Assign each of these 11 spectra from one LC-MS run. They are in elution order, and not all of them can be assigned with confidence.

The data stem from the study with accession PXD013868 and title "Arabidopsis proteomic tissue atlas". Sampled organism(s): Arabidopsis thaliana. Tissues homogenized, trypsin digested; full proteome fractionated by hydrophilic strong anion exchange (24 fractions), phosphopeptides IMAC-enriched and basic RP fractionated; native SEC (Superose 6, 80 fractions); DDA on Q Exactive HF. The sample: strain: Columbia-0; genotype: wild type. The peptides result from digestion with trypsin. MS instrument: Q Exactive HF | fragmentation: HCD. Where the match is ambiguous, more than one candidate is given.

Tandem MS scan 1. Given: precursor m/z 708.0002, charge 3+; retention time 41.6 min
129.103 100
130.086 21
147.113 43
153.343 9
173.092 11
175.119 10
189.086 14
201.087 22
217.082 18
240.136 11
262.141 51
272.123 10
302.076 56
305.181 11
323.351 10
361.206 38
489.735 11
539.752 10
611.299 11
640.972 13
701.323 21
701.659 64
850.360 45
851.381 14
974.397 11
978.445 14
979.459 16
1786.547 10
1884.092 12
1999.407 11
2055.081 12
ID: EAAEKNEEAAVKENMDVDK picked at isotope +2
Estimated probability: 90%
What each peak is: 147.113 y1, 262.141 y2, 361.206 y3, 850.360 y7, 978.445 y8, 489.735 y8^2+, 201.087 b2, 272.123 b3, 129.103 y1-H2O, 130.086 y1-NH3, 173.092 a2, 701.323 p-H2O^3+, 701.659 p-NH3^3+

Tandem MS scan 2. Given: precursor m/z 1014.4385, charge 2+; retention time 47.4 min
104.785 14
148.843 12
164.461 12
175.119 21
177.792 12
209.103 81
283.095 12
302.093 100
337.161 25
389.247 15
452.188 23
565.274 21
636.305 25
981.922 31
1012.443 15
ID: AHQDLADM(ox)C(cam)SSNEYTLR picked at isotope +1
Estimated probability: 90%
What each peak is: 175.119 y1, 389.247 y3, 209.103 b2, 337.161 b3, 452.188 b4, 565.274 b5, 636.305 b6

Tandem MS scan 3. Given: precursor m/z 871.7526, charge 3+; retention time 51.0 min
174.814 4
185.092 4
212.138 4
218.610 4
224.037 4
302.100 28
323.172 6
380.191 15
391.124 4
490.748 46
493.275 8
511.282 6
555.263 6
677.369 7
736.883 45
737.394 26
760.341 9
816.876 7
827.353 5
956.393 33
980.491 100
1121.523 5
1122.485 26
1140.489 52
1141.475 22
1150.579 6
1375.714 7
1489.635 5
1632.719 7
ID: ARPEDEEEPSPPQGLPGSAIHNER picked at isotope +1
Estimated probability: 90%
What each peak is: 555.263 y4, 980.491 y9, 490.748 y9^2+, 1375.714 y13, 736.883 y14^2+, 827.353 b7, 956.393 b8, 1140.489 b10, 760.341 b14^2+, 816.876 b15^2+, 185.092 int. PS, 323.172 int. PPQ, 380.191 int. PPQG, 493.275 int. PPQGL

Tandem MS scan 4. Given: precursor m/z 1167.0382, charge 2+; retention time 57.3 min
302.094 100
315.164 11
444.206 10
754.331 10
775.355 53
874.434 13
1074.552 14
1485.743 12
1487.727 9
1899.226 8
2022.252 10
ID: NSLESGNGSPEANSLVGNDENVK picked at isotope +2
Estimated probability: 60%
Competing matches: NSLESGN(deam)GSPEANSLVGNDENVK picked at isotope +1, 25%
The 1 Da shift has two readings: isotope or deamidation.
What each peak is (best match): 775.355 y7, 874.434 y8, 1074.552 y10, 1485.743 y14, 315.164 b3, 444.206 b4

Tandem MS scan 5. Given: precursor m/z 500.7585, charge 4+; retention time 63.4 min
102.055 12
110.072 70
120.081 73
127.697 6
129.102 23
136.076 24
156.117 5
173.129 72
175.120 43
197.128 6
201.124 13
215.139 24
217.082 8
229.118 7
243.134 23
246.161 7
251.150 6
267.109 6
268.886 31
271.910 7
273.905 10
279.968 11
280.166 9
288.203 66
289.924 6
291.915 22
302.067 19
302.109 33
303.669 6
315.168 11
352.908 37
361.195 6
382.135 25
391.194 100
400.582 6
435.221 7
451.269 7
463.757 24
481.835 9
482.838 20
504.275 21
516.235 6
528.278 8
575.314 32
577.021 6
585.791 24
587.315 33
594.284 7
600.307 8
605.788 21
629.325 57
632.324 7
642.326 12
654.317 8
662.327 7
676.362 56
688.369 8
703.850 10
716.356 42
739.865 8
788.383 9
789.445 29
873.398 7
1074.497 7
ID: SLRTEEIDEHLTAISER picked at isotope +1
Estimated probability: 99%
What each peak is: 175.120 y1, 391.194 y3, 504.275 y4, 575.314 y5, 676.362 y6, 789.445 y7, 463.757 y8^2+, 528.278 y9^2+, 585.791 y10^2+, 642.326 y11^2+, 600.307 y15^3+, 201.124 b2, 587.315 b5, 716.356 b6, 605.788 b10^2+, 662.327 b11^2+, 703.850 b12-H2O^2+, 739.865 b13-NH3^2+, 173.129 a2, 197.128 int. LT-H2O, 215.139 int. LT, 217.082 int. SE, 229.118 int. ID, 243.134 int. EI, 251.150 int. HL, 267.109 int. EH, 382.135 int. DEH, 102.055 Imm-E, 110.072 Imm-H

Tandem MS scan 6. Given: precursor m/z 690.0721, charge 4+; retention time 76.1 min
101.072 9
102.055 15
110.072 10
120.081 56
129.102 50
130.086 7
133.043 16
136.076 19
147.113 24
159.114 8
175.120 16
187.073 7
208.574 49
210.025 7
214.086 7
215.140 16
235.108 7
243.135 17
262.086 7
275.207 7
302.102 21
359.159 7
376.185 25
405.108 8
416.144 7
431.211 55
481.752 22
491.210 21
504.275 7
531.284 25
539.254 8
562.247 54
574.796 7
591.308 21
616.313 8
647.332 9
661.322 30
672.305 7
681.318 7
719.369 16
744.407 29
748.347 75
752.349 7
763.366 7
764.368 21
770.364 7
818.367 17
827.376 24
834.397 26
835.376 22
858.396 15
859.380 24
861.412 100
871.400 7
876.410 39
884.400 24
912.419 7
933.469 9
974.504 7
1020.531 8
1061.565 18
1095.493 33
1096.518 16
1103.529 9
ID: KFFSHLMAVSTC(cam)EDNLQSVADNDK picked at isotope +1
Estimated probability: 99%
What each peak is: 147.113 y1, 376.185 y3, 491.210 y4, 562.247 y5, 661.322 y6, 748.347 y7, 876.410 y8, 1103.529 y10, 647.332 b5, 481.752 b8^2+, 1061.565 b9, 531.284 b9^2+, 574.796 b10^2+, 827.376 b14^2+, 884.400 b15^2+, 129.102 y1-H2O, 130.086 y1-NH3, 359.159 y3-NH3, 858.396 y8-H2O, 859.380 y8-NH3, 616.313 b11-H2O^2+, 818.367 b14-H2O^2+, 187.073 int. AD, 235.108 int. FS, 262.086 int. TC(cam), 405.108 int. C(cam)ED, 416.144 int. ADND, 101.072 Imm-Q, 102.055 Imm-E, 110.072 Imm-H, 120.081 Imm-F, 133.043 Imm-C(cam)

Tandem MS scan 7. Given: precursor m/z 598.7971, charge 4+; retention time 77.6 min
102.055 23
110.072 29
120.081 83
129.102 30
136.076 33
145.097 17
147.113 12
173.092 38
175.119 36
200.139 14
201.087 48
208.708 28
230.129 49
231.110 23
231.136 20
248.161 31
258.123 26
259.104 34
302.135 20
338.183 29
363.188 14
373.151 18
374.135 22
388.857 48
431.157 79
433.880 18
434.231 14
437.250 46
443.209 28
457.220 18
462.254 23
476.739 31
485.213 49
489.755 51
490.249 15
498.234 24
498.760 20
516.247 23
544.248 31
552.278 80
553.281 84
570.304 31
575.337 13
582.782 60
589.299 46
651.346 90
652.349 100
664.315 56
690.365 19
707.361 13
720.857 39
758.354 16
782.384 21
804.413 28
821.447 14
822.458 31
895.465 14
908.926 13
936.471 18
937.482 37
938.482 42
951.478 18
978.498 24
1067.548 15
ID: RREFPEHPDYLFNDIVDTK picked at isotope +1
Estimated probability: 99%
What each peak is: 147.113 y1, 248.161 y2, 363.188 y3, 462.254 y4, 575.337 y5, 690.365 y6, 804.413 y7, 951.478 y8, 476.739 b7^2+, 582.782 b9^2+, 388.857 b9^3+, 664.315 b10^2+, 443.209 b10^3+, 720.857 b11^2+, 908.926 b14^2+, 129.102 y1-H2O, 231.136 y2-NH3, 173.092 y3-H2O^2+, 102.055 Imm-E, 110.072 Imm-H, 120.081 Imm-F, 136.076 Imm-Y

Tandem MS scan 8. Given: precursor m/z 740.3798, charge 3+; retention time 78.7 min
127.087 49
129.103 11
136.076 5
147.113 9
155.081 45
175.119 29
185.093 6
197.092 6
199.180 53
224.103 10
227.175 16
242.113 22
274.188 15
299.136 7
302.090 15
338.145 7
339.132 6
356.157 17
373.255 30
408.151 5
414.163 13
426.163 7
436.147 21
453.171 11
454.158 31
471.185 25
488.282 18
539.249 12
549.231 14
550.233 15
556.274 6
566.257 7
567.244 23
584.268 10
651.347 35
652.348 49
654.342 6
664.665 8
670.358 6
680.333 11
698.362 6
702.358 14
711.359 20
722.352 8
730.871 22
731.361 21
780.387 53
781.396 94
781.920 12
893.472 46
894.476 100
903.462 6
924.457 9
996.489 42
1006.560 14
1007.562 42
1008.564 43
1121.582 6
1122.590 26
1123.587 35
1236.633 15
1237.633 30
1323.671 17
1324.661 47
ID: no peptide assigned

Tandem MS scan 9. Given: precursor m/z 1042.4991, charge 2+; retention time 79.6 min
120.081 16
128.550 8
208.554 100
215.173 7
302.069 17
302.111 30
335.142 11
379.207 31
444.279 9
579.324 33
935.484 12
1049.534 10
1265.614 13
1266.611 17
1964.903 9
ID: VEQELM(ox)ASENDGAISLGFR picked at isotope +2
Estimated probability: 90%
What each peak is: 379.207 y3, 579.324 y5, 935.484 y9, 1049.534 y10, 1265.614 y12, 1964.903 y18-H2O, 120.081 Imm-F, 1266.611 y12 13C

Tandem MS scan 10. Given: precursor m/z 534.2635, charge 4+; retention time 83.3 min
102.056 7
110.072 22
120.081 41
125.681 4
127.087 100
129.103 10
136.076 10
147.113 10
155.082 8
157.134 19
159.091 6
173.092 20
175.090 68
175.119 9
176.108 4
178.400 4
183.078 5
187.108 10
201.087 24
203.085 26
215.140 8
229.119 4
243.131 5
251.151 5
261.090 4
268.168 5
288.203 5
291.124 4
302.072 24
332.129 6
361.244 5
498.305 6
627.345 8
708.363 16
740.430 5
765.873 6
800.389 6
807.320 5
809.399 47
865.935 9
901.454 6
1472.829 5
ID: AMEAISDGRFDEAIEHLTK picked at isotope +1
Estimated probability: 99%
What each peak is: 147.113 y1, 361.244 y3, 498.305 y4, 627.345 y5, 740.430 y6, 708.363 y12^2+, 765.873 y13^2+, 809.399 y14^2+, 865.935 y15^2+, 901.454 y16^2+, 203.085 b2, 332.129 b3, 129.103 y1-H2O, 800.389 y14-H2O^2+, 175.090 a2, 173.092 int. EA-CO, 183.078 int. EA-H2O, 201.087 int. EA, 215.140 int. LT, 251.151 int. HL, 261.090 int. ME, 102.056 Imm-E, 110.072 Imm-H, 120.081 Imm-F

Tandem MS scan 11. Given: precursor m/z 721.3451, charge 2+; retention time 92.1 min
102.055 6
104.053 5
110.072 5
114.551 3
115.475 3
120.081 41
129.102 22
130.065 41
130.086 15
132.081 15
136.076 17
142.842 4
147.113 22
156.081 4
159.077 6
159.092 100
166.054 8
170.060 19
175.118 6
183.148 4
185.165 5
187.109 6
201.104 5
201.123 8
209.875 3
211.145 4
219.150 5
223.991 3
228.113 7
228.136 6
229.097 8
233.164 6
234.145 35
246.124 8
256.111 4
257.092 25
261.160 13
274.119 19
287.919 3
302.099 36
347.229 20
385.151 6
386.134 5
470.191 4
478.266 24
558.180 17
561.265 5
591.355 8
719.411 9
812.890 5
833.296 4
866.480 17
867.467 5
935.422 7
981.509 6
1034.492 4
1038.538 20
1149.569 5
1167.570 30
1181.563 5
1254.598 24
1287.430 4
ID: WSEGDFQIMLSK picked at isotope +1
Estimated probability: 99%
What each peak is: 147.113 y1, 234.145 y2, 347.229 y3, 478.266 y4, 591.355 y5, 719.411 y6, 866.480 y7, 981.509 y8, 1038.538 y9, 1167.570 y10, 1254.598 y11, 274.119 b2, 129.102 y1-H2O, 130.086 y1-NH3, 1149.569 y10-H2O, 256.111 b2-H2O, 385.151 b3-H2O, 246.124 a2, 201.123 int. LS, 302.099 int. EGD, 102.055 Imm-E, 104.053 Imm-M, 120.081 Imm-F, 159.092 Imm-W